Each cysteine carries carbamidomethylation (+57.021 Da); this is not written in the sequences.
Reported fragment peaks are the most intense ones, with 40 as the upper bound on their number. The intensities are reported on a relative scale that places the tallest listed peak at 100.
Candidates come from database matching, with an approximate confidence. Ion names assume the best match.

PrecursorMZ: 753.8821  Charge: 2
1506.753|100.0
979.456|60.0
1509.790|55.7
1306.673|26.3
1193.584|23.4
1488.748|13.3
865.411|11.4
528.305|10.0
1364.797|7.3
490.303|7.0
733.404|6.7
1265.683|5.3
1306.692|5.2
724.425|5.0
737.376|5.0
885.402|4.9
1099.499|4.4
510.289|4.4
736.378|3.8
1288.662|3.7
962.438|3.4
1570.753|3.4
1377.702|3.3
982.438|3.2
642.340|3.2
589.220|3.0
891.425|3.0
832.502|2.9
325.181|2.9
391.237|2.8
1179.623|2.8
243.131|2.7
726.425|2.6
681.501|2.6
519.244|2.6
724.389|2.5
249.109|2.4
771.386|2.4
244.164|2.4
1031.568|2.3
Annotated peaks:
391.237  y3
490.303  y4
736.378  y6
865.411  y7
979.456  y8
1193.584  y9
1306.673  y10
1377.702  y11
528.305  b4
642.340  b5
771.386  b6
962.438  y8-NH3
1288.662  y10-H2O
510.289  b4-H2O
885.402  b7-NH3
1099.499  b9-NH3
1506.753  p
Proposed peptides:
#1 EALK[hydroxyisobutyryl]NEMDVMIK (confidence 90%)
Elemental formula: C64H111N15O22S2; Monoisotopic mass: 1505.7470 Da; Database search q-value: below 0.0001; Protein: Inositol monophosphatase 1 (Impa1, O55023); Precursor neutral mass: 1505.750 Da; Residues the ladder does not order: M7-D8, M10-K12

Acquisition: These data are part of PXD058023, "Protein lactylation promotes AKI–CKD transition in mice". Sampled organism(s): Mus musculus. Conditions of this sample: material: kidney. The digest was prepared with trypsin. The instrument used was timsTOF Pro. Processing: isotope clusters collapsed and converted to charge 1; other peaks left as measured.